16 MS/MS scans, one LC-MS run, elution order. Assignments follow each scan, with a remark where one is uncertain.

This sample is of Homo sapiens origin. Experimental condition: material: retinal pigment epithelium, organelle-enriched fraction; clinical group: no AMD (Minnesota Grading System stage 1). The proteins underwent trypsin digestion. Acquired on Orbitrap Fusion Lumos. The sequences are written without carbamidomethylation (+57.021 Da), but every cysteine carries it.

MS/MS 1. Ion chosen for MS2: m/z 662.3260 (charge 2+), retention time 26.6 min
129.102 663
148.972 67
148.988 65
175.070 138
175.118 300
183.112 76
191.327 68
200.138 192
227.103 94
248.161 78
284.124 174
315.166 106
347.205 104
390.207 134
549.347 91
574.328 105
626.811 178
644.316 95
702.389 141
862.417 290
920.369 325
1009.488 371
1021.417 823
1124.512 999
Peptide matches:
- AKDFCQNIATR (0.99)
Backbone bonds with an ion: 8 of 10; Taxon: Homo sapiens; Observed mass: 1322.637 Da; Order not shown by the fragments: N7-I8, A9-T10
Annotated peaks:
175.118  y(1)
347.205  y(3)
574.328  y(5)
702.389  y(6)
862.417  y(7)
1009.488  y(8)
1124.512  y(9)
626.811  y(10) 2+
200.138  b(2)
315.166  b(3)
183.112  b(2)-NH3

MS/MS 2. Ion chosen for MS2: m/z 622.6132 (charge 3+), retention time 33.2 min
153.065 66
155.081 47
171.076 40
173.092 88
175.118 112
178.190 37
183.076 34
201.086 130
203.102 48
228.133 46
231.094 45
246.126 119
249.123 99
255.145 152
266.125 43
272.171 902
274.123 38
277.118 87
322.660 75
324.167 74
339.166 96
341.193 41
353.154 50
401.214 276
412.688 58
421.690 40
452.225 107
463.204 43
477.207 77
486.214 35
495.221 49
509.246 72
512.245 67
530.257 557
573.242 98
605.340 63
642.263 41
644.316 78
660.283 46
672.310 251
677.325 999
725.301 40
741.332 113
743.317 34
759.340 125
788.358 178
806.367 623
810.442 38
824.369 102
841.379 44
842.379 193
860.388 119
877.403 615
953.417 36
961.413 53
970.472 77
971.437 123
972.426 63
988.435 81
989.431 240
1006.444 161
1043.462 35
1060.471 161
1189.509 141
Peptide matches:
- VSHQGYSTEAEFEEPR (0.99)
Backbone bonds with an ion: 13 of 15; Taxon: Homo sapiens; Observed mass: 1864.818 Da; Order not shown by the fragments: V1-H3
Annotated peaks:
175.118  y(1)
272.171  y(2)
401.214  y(3)
530.257  y(4)
677.325  y(5)
339.166  y(5) 2+
806.367  y(6)
877.403  y(7)
1006.444  y(8)
324.167  b(3)
452.225  b(4)
509.246  b(5)
672.310  b(6)
759.340  b(7)
860.388  b(8)
989.431  b(9)
495.221  b(9) 2+
1060.471  b(10)
1189.509  b(11)
255.145  y(2)-NH3
512.245  y(4)-H2O
788.358  y(6)-H2O
988.435  y(8)-H2O
741.332  b(7)-H2O
842.379  b(8)-H2O
421.690  b(8)-H2O 2+
486.214  b(9)-H2O 2+
660.283  b(12)-NH3 2+
644.316  a(6)
173.092  internal EA-CO
183.076  internal EA-H2O
201.086  internal EA
249.123  internal EF-CO
266.125  internal HQ
277.118  internal EF
353.154  internal SHQ

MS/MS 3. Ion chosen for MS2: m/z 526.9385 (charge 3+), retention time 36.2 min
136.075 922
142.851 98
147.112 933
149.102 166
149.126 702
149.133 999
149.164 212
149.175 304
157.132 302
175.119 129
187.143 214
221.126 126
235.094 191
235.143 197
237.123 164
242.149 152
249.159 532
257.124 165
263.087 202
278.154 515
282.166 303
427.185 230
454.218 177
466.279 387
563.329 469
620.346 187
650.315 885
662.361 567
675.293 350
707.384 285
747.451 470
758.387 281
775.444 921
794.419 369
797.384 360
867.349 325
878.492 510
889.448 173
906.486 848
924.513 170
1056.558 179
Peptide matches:
- LQGAVCGVSSGPPPPR (0.90)
Backbone bonds with an ion: 7 of 15; Taxon: Homo sapiens; Observed mass: 1577.794 Da; Order not shown by the fragments: L1-Q2, G3-V8
Annotated peaks:
175.119  y(1)
466.279  y(4)
563.329  y(5)
282.166  y(5) 2+
620.346  y(6)
707.384  y(7)
794.419  y(8)
242.149  b(2)

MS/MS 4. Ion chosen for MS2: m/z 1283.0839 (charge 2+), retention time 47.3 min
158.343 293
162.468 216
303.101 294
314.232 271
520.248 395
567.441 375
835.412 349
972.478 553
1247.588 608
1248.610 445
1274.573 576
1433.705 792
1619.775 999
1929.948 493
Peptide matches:
- MSGECAPNVSVSVSTSHTTISGGGSR (0.90)
Backbone bonds with an ion: 7 of 25; Taxon: Homo sapiens; Observed mass: 2564.153 Da; Order not shown by the fragments: M1-A6, P7-V9, S10-V11, S12-V13, S14-S16, T18-I20, S21-R26
Annotated peaks:
520.248  y(6)
835.412  y(9)
972.478  y(10)
1247.588  y(13)
1433.705  y(15)
1619.775  y(17)
1929.948  y(20)
1274.573  precursor-NH3 2+

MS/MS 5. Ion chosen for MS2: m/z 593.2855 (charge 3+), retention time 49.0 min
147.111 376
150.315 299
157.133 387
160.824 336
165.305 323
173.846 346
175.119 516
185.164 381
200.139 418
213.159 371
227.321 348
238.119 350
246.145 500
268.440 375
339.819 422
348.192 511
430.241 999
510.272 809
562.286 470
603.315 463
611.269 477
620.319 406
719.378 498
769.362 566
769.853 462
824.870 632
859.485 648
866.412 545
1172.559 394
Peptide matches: no peptide assigned
Observed mass: 1776.835 Da

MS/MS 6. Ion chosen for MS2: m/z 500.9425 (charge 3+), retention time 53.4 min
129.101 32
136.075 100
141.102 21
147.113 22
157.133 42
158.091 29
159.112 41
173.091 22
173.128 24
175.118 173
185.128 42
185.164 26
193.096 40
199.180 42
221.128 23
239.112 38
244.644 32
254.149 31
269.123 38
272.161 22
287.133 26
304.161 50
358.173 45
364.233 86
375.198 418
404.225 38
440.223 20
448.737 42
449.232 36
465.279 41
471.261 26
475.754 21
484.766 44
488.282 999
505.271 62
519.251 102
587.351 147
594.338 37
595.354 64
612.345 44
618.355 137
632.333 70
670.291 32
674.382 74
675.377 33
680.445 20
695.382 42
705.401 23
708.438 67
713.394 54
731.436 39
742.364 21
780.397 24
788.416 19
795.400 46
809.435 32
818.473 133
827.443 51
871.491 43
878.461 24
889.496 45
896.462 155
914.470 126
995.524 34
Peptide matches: no confident match
Observed mass: 1499.806 Da
A peptide near this m/z would explain some peaks: LERPVIYIDQTR, 3+, precursor 501.61. Ions: y(1) 175.118, y(3) 404.225, y(4) 519.251, b(5) 595.354, y(5) 632.333, b(6) 708.438, y(6) 795.400

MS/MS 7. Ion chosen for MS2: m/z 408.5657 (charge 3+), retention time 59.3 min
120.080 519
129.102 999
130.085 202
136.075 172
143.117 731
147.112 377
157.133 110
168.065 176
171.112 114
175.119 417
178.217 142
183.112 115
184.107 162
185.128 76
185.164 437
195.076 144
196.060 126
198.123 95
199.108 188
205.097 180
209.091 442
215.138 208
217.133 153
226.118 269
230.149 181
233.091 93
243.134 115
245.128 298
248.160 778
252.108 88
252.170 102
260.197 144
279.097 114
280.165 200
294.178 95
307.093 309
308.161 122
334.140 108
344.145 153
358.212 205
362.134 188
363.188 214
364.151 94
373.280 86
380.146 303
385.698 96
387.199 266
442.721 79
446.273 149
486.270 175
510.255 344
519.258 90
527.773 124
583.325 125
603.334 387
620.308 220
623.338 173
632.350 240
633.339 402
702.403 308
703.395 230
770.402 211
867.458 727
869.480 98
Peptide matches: unidentified
Observed mass: 1222.675 Da

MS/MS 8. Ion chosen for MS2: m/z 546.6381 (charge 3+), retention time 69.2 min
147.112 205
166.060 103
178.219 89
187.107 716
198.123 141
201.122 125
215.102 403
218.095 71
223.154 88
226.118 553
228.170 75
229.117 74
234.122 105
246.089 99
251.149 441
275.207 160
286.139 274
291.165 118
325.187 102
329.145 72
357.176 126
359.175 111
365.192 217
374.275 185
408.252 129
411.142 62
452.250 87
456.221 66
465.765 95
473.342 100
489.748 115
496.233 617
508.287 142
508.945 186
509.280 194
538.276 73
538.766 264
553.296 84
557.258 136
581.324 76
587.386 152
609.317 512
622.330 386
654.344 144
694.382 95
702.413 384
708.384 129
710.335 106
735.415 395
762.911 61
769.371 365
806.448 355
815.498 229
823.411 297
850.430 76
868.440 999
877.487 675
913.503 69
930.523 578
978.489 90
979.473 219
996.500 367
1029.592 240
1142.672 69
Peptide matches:
- LHNMIVDLDNVVKK (0.99)
Backbone bonds with an ion: 13 of 13; Taxon: Homo sapiens; Observed mass: 1636.892 Da; Order not shown by the fragments: none
Annotated peaks:
147.112  y(1)
275.207  y(2)
374.275  y(3)
473.342  y(4)
587.386  y(5)
702.413  y(6)
815.498  y(7)
408.252  y(7) 2+
930.523  y(8)
465.765  y(8) 2+
1029.592  y(9)
1142.672  y(10)
694.382  y(12) 2+
762.911  y(13) 2+
508.945  y(13) 3+
251.149  b(2)
365.192  b(3)
496.233  b(4)
609.317  b(5)
708.384  b(6)
823.411  b(7)
913.503  y(8)-NH3
223.154  a(2)
581.324  a(5)
329.145  internal DNV
359.175  internal NMI
509.280  y(13) 3+ M+1

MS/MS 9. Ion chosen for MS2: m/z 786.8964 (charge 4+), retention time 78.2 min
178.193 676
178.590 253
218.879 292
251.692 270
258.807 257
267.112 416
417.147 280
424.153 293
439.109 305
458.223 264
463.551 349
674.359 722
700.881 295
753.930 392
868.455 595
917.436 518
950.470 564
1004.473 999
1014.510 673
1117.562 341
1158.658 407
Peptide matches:
- CLREEIHKDLLVTGAYEISDQSGGAGGLR (0.60)
- another sequence or form (0.40)
Observed mass: 3143.556 Da
Annotated peaks:
674.359  y(8)
917.436  y(10)
1004.473  y(11)
1117.562  y(12)
868.455  b(15) 2+
1014.510  b(17) 2+

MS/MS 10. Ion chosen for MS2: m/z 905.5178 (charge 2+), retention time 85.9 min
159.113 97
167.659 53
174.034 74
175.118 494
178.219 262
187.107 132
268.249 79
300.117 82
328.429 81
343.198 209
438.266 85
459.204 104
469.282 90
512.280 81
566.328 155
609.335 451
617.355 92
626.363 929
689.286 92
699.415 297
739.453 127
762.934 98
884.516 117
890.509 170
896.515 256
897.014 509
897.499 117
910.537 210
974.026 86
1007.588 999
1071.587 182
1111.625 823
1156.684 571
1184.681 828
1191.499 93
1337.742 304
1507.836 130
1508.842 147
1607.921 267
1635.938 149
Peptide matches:
- SVVGISRPFQIPPGSLR (0.90)
Backbone bonds with an ion: 7 of 16; Taxon: Homo sapiens; Observed mass: 1809.021 Da; Order not shown by the fragments: S1-V2, I5-R7, P8-Q10, P12-L16
Annotated peaks:
175.118  y(1)
626.363  y(6)
739.453  y(7)
1111.625  y(10)
762.934  y(14) 2+
187.107  b(2)
343.198  b(4)
699.415  b(7)
1071.587  b(10)
1184.681  b(11)
1635.938  b(16)
512.280  y(5)-NH3
609.335  y(6)-NH3
1337.742  y(12)-NH3
1507.836  y(14)-NH3
438.266  b(5)-H2O
159.113  a(2)
1156.684  a(11)
1607.921  a(16)
896.515  precursor-H2O 2+
897.014  precursor-NH3 2+
1508.842  y(14)-NH3 M+1

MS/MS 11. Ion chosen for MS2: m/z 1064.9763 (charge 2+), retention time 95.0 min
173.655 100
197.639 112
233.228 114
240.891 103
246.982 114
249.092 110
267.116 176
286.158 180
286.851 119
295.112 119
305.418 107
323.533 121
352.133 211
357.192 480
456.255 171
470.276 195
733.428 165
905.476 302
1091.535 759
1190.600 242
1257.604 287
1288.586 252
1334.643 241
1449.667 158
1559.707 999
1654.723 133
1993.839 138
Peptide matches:
- MYGAQEDGSVGEGDLSCILK (0.90)
Backbone bonds with an ion: 8 of 19; Taxon: Homo sapiens; Observed mass: 2127.938 Da; Order not shown by the fragments: M1-Y2, A4-E6, G8-S9, G11-E12, G13-D14, L15-K20
Annotated peaks:
733.428  y(6)
905.476  y(8)
1091.535  y(10)
1190.600  y(11)
1334.643  y(13)
1449.667  y(14)
295.112  b(2)
352.133  b(3)
267.116  a(2)

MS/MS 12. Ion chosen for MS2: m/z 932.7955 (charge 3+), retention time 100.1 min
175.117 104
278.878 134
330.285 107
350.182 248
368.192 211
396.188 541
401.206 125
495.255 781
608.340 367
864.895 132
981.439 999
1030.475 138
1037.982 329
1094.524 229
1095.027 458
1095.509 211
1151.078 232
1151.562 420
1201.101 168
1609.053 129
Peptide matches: no reliable match
Observed mass: 2795.365 Da

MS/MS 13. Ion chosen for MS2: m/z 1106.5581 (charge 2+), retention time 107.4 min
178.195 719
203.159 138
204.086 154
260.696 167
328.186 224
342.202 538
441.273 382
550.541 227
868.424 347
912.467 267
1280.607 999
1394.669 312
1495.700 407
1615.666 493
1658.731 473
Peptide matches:
- IIDVIYTNPTVDYSDNLTR (0.90)
Backbone bonds with an ion: 6 of 18; Taxon: Homo sapiens; Observed mass: 2211.102 Da; Order not shown by the fragments: I1-D3, I5-Y6, P9-D12, Y13-R19
Annotated peaks:
868.424  y(7)
1280.607  y(11)
1394.669  y(12)
1495.700  y(13)
342.202  b(3)
441.273  b(4)
328.186  internal IDV

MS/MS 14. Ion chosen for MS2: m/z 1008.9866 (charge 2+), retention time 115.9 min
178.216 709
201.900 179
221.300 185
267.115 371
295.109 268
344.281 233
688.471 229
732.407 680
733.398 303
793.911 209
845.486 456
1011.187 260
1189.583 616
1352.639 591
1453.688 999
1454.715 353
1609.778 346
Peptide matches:
- YMIGVTYGGDDIPLSPYR (0.90)
Backbone bonds with an ion: 7 of 17; Taxon: Homo sapiens; Observed mass: 2015.959 Da; Order not shown by the fragments: Y1-M2, G4-V5, G8-D11, P13-R18
Annotated peaks:
732.407  y(6)
845.486  y(7)
1189.583  y(11)
1352.639  y(12)
1453.688  y(13)
1609.778  y(15)
295.109  b(2)
267.115  a(2)

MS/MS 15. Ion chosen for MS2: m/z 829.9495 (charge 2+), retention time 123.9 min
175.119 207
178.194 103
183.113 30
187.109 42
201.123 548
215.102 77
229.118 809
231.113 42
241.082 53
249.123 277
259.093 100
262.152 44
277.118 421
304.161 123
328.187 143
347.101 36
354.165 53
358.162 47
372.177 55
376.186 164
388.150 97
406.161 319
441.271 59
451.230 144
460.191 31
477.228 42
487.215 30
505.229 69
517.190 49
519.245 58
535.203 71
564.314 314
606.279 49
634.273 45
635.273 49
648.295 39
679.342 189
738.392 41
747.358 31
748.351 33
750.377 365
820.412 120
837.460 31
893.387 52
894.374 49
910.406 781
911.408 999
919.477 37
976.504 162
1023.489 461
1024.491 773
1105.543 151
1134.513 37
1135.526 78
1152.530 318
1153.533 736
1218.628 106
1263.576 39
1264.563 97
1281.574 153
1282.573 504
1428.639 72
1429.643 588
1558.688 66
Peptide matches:
- DVLLLEGVTLTQDSR (0.90)
Backbone bonds with an ion: 11 of 14; Taxon: Homo sapiens; Observed mass: 1657.884 Da; Order not shown by the fragments: D1-V2, T9-L10, Q12-D13
Annotated peaks:
175.119  y(1)
262.152  y(2)
505.229  y(4)
606.279  y(5)
820.412  y(7)
919.477  y(8)
976.504  y(9)
1105.543  y(10)
1218.628  y(11)
215.102  b(2)
328.187  b(3)
441.271  b(4)
187.109  a(2)
Likely interfering peptide: VEFEELCADLFER, 2+, precursor 828.88. Ions: b(2) 229.118, y(2) 304.161, b(3) 376.186, y(3) 451.230, y(4) 564.314, b(5) 634.273, y(5) 679.342, b(6) 747.358, y(6) 750.377, y(7) 910.406, y(8) 1023.489, y(9) 1152.530, y(10) 1281.574, y(11) 1428.639

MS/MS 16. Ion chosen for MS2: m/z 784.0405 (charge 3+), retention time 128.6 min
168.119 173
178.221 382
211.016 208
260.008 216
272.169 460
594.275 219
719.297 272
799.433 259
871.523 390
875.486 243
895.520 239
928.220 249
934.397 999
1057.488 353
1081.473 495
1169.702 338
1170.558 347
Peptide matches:
- TTSGGEWPQILVFPEGTCTNR (0.90)
Backbone bonds with an ion: 5 of 20; Taxon: Homo sapiens; Observed mass: 2349.100 Da; Order not shown by the fragments: T1-W7, P8-I10, P14-R21
Annotated peaks:
934.397  y(8)
1081.473  y(9)
719.297  b(7)
1057.488  b(10)
1170.558  b(11)